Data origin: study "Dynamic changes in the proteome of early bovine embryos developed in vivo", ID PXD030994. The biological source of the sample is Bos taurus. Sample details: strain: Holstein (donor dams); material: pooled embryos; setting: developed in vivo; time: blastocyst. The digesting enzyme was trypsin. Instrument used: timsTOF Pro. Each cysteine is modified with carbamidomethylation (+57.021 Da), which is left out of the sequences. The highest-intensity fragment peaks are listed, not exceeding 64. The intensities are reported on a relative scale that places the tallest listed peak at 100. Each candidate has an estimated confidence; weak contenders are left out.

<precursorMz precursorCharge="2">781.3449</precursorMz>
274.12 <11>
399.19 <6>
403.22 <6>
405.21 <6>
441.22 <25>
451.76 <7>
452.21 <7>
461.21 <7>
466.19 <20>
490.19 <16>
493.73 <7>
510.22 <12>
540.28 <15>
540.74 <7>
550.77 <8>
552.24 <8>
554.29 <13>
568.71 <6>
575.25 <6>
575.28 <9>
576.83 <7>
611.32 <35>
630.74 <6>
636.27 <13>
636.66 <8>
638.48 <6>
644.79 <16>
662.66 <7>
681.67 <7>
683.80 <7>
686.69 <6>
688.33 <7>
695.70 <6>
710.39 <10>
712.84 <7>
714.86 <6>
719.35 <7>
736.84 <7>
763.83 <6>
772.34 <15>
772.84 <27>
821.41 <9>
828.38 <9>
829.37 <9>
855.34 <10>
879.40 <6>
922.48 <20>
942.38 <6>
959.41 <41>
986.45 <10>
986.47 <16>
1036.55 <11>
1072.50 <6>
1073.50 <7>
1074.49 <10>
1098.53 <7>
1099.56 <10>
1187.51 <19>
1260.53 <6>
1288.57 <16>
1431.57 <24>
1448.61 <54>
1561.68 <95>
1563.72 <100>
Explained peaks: {"b2": 274.12, "y3": 441.22, "TDLM internal": 461.21, "b4": 490.19, "y10-17(2+)": 636.27, "y10(2+)": 644.79, "p-18(2+)": 772.34, "p-17(2+)": 772.84, "y6": 828.38, "y7-17": 942.38, "y7": 959.41, "y8": 1072.50, "y8 M+1": 1073.50, "y9": 1187.51, "y10": 1288.57, "y11-17": 1431.57, "y11": 1448.61, "p": 1561.68}
Ranking: {"LCTDLMNCLHER": "99%"}
Calculated mass: 1560.6847 Da | Precursor error: -6.1 ppm | Intensity explained: 44% | Backbone bonds with an ion: 7 of 11 | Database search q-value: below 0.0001 | Protein's organism: Bos taurus | Measured neutral mass: 1560.675 Da | Residues the ladder does not order: N7-L9, H10-R12